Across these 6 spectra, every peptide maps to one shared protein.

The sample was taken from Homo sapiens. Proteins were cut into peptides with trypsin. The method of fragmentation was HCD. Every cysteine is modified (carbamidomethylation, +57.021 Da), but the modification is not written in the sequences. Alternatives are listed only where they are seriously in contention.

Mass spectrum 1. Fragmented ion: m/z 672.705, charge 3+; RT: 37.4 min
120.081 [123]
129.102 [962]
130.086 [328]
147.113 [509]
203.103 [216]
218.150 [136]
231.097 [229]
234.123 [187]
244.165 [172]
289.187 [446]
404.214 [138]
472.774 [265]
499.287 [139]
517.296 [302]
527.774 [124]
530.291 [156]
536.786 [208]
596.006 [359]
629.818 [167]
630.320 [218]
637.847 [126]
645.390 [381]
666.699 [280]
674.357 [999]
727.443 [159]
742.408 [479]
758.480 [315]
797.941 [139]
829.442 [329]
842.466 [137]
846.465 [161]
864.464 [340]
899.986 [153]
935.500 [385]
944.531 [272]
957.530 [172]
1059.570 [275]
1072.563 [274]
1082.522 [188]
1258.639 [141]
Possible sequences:
* TELRLESKDGEIKLDAAK: 99%
Peak assignments: 129.102: y1-18, 147.113: y1, 742.408: b6, 289.187: y3, 935.500: b17^2, 645.390: y6, 596.006: y16^3, 864.464: b15^2, 829.442: b7, 130.086: y1-17, 758.480: y7, 517.296: y5, 666.699: p-18^3, 1059.570: y10, 1072.563: b9, 944.531: y9, 472.774: y9^2, 231.097: b2, 630.320: b11^2 13C, 203.103: a2, 536.786: b9^2, 957.530: b8, 629.818: b11^2, 530.291: y10^2, 899.986: b16^2, 1258.639: b11, 499.287: y5-18, 797.941: b14-18^2, 404.214: y4, 218.150: y2, 637.847: y12^2, 527.774: b9-18^2

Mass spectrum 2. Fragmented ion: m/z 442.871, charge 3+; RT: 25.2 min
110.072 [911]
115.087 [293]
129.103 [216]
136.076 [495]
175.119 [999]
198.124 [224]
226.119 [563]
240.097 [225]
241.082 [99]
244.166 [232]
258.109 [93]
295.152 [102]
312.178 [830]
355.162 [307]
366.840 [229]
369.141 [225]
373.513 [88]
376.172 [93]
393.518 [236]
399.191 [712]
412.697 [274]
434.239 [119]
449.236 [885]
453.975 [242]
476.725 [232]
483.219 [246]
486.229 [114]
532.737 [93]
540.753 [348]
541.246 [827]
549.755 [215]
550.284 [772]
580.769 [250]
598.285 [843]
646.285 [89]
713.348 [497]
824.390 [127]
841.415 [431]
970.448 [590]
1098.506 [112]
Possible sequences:
* MPQEQYTHHR: 99%
Peak assignments: 175.119: y1, 110.072: H immonium, 449.236: y3, 598.285: y9^2, 312.178: y2, 541.246: y8-17^2, 550.284: y4, 399.191: y9^3, 970.448: y7, 226.119: internal PQ, 713.348: y5, 136.076: Y immonium, 841.415: y6, 540.753: y8-18^2, 355.162: internal PQE, 412.697: y6-17^2, 483.219: internal PQEQ, 476.725: y7-18^2, 366.840: y8^3, 240.097: internal QE-18, 198.124: internal PQ-28, 549.755: y8^2, 1098.506: y8, 295.152: y2-17, 376.172: internal THH, 258.109: internal QE, 646.285: internal PQEQY

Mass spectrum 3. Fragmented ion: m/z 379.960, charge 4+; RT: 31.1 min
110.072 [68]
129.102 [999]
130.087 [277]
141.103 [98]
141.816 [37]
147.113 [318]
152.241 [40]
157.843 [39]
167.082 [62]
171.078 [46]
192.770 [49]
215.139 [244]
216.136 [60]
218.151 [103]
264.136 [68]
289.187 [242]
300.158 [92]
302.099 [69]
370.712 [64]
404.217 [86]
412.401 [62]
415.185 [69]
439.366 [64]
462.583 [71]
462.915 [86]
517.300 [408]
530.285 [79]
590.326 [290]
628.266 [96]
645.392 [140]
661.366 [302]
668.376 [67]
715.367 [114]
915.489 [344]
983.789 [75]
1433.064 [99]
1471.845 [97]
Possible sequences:
* LESKDGEIKLDAAK: 99%
Peak assignments: 129.102: y1-18, 517.300: y5, 147.113: y1, 130.087: y1-17, 215.139: a2, 289.187: y3, 645.392: y6, 218.151: y2, 300.158: internal GEI, 404.217: y4, 530.285: y10^2, 415.185: internal DGEI, 302.099: internal DGE

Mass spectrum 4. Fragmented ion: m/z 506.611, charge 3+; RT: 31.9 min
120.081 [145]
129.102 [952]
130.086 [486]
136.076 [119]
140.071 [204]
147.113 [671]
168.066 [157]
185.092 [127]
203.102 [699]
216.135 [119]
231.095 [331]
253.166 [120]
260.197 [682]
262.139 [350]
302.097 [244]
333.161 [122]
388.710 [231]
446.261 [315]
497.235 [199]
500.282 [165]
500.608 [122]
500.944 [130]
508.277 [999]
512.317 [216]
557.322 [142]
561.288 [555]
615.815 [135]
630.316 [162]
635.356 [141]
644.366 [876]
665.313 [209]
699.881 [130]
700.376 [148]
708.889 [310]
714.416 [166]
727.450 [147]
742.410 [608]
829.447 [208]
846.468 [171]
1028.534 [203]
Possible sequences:
* TELRLESKDGEIK: 99%
Peak assignments: 129.102: y1-18, 644.366: y11^2, 203.102: a2, 260.197: y2, 147.113: y1, 742.410: b6, 561.288: y5, 130.086: y1-17, 231.095: b2, 446.261: y4, 708.889: y12^2, 302.097: internal DGE, 388.710: y7^2, 512.317: internal ELRL, 829.447: b7, 714.416: a6, 500.282: b4, 700.376: y12-17^2, 635.356: y11-18^2, 500.944: p-18^3 13C, 699.881: y12-18^2, 500.608: p-18^3, 216.135: internal SK

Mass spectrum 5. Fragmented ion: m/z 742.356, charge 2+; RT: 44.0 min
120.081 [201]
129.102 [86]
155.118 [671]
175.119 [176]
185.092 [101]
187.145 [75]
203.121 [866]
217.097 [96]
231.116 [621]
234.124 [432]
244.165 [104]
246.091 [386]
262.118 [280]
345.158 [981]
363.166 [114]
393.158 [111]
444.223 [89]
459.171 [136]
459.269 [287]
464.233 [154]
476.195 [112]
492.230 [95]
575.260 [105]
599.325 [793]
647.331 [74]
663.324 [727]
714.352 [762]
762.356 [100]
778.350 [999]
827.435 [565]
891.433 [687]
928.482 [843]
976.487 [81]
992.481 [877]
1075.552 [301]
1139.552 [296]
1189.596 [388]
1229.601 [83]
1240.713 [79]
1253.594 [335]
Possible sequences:
* VMNFTIDGM[Oxidation]GNLR: 99%
Peak assignments: 778.350: y7, 345.158: b3, 992.481: y9, 203.121: a2, 928.482: y9-64, 599.325: y6-64, 714.352: y7-64, 663.324: y6, 891.433: y8, 231.116: b2, 827.435: y8-64, 234.124: internal NF-28, 1189.596: y11-64, 246.091: internal MN, 1253.594: y11, 1075.552: y10-64, 1139.552: y10, 459.269: y4, 262.118: internal NF, 120.081: F immonium, 175.119: y1, 464.233: a4, 363.166: internal NFT, 393.158: internal MNF, 575.260: b5-18, 492.230: b4

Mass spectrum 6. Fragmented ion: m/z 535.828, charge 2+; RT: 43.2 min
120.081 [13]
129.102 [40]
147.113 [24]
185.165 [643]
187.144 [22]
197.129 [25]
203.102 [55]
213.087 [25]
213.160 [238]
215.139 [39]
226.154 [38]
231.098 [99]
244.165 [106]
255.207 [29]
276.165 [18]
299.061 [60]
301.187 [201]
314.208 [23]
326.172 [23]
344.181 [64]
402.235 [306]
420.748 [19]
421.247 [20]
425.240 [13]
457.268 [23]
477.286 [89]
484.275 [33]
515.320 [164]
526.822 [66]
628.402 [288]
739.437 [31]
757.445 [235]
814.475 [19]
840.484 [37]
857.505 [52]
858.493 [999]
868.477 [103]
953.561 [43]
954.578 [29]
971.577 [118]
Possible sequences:
* VLTQ[Deamidated]LITGPK: 99%
Peak assignments: 858.493: y8, 185.165: a2, 402.235: y4, 628.402: y6, 213.160: b2, 757.445: y7, 301.187: y3, 515.320: y5, 971.577: y9, 244.165: y2, 231.098: internal TQ[Deamidated], 477.286: y9-18^2, 526.822: p-18^2, 344.181: internal LTQ[Deamidated], 203.102: internal TQ[Deamidated]-28, 953.561: y9-18, 129.102: y1-18, 215.139: internal LT, 226.154: y2-18, 840.484: y8-18, 739.437: y7-18, 197.129: internal LT-18, 213.087: internal TQ[Deamidated]-18, 147.113: y1, 314.208: b3, 457.268: internal LTQ[Deamidated]L, 326.172: internal LTQ[Deamidated]-18, 187.144: internal LT-28, 421.247: y8-18^2 13C, 420.748: y8-18^2, 425.240: b4-18

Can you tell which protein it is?
Delta-sarcoglycan (SGCD, Q92629).

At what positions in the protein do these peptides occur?
MPQEQYTHHR (1-10), VMNFTIDGMGNLR (58-70), VLTQLITGPK (120-129), TELRLESKDGEIK (222-234), TELRLESKDGEIKLDAAK (222-239), LESKDGEIKLDAAK (226-239).

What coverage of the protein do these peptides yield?
Covered: 51 of 289 residues = 18%.